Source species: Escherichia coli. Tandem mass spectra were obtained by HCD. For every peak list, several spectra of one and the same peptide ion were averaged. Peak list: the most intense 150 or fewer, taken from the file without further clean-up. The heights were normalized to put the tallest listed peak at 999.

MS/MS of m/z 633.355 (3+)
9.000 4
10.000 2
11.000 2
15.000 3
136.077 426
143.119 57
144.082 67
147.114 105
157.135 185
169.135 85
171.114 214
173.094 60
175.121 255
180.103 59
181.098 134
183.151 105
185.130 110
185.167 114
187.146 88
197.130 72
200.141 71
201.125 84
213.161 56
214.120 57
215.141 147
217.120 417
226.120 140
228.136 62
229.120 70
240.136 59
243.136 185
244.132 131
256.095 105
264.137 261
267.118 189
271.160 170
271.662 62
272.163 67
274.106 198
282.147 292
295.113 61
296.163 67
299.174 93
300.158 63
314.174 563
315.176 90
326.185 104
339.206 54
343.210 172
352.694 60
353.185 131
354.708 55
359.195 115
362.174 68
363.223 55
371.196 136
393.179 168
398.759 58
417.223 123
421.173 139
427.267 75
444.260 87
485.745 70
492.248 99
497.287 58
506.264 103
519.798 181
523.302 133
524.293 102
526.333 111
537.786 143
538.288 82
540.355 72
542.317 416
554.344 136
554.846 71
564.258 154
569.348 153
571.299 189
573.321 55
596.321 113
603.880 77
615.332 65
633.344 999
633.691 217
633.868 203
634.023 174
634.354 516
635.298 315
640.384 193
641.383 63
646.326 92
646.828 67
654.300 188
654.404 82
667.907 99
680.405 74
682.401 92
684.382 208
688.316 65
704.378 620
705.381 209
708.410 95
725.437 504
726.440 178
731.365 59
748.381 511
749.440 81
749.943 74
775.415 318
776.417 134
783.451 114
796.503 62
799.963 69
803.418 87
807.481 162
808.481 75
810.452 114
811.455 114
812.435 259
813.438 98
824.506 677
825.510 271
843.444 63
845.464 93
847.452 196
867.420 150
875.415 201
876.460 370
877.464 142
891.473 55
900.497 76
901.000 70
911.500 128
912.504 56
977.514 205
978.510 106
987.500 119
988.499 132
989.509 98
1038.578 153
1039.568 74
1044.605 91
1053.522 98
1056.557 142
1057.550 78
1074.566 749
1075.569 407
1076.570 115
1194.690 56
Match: ALNKLNAVPTTAYPTPAR
Match confidence: almost certain
Theoretical neutral mass: 1897.0421 Da
Share of listed intensity explained: 38%
Cleavages seen: 15 of 17
Protein: dTDP-4-dehydrorhamnose reductase (rfbD, P37760)
Protein positions: 242-259
Peak labels:
mz,ion
175.121,y1
343.210,y3
444.260,y4
271.160,y5^2
704.378,y6
352.694,y6^2
775.415,y7
876.460,y8
977.514,y9
1074.566,y10
537.786,y10^2
185.130,b2
299.174,b3
427.267,b4
540.355,b5
654.404,b6
725.437,b7
363.223,b7^2
824.506,b8
1194.690,b12
326.185,y3-NH3
214.120,y4-NH3^2
523.302,y5-H2O
1056.557,y10-H2O
282.147,b3-NH3
708.410,b7-NH3
354.708,b7-NH3^2
807.481,b8-NH3
157.135,a2
796.503,a8
296.163,internal PTP
300.158,internal PTT
362.174,internal YPT
371.196,internal PTTA
136.077,immonium Y
271.662,y5^2+i
538.288,y10^2+i
705.381,y6+i
726.440,b7+i
776.417,y7+i
808.481,b8-NH3+i
825.510,b8+i
877.464,y8+i
978.510,y9+i
1057.550,y10-H2O+i
1075.569,y10+i
1076.570,y10+2i